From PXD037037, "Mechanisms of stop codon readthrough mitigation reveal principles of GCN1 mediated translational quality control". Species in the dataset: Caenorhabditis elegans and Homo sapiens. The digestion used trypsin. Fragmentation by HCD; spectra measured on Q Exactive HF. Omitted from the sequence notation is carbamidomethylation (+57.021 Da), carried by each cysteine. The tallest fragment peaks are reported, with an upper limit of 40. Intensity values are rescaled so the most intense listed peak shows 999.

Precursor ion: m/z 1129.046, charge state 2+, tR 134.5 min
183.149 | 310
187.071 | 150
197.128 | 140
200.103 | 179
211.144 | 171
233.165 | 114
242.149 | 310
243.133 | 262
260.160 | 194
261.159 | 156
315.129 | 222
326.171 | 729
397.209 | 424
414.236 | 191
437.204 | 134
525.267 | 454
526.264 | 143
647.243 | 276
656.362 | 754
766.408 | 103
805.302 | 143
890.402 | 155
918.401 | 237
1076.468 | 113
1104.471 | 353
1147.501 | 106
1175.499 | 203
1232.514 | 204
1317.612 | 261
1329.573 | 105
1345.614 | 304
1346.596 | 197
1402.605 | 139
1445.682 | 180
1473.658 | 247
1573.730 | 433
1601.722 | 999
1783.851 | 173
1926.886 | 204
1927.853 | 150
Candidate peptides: unknown